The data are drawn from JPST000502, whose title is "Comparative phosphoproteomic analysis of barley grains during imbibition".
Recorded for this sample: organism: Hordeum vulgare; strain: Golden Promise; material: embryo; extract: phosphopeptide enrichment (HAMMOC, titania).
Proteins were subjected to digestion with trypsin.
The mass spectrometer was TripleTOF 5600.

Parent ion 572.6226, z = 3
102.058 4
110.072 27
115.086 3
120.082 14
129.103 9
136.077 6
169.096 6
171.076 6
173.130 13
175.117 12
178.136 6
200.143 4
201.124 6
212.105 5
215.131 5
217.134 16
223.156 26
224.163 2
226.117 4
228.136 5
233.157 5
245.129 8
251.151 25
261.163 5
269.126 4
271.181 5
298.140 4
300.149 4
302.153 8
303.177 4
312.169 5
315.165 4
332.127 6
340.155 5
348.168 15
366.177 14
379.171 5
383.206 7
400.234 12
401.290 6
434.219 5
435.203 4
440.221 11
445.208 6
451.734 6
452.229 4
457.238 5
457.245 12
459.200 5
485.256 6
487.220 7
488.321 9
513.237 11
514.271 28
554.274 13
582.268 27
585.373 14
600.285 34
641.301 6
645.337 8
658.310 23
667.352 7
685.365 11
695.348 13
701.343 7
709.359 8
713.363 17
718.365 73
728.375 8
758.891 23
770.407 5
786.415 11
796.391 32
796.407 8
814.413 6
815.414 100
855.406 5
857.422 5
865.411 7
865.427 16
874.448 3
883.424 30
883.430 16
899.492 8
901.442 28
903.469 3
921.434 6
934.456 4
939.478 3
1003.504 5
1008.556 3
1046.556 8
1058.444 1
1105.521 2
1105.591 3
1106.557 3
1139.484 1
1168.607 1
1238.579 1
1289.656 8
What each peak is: imm(H) 110.072, imm(F) 120.082, internal-PA 169.096, internal-SL-CO 173.130, y1 175.117, internal-SL 201.124, internal-GGP 212.105, internal-PF-CO 217.134, a2 223.156, internal-PF 245.129, b2 251.151, internal-GGGP 269.126, internal-PFG 302.153, y3 303.177, b3-H2O 348.168, b3 366.177, y4-NH3 383.206, y4 400.234, y5-NH3 440.221, y10^2 451.734, y5 457.245, b4 513.237, y6 514.271, y7-NH3 554.274, b5-H2O 582.268, b5 600.285, a6 685.365, b6-H2O 695.348, y8-NH3 701.343, b6 713.363, y8 718.365, a7 786.415, b7-H2O 796.391, b7 814.413, y9 815.414, b8-H2O 883.430, b8 901.442, y11 1003.504
Match: HIDFSLTSPFGGGPAGR (99%)
PTMs: none
Calculated monoisotopic mass: 1714.8427 Da
Cleavages seen: 13 of 16
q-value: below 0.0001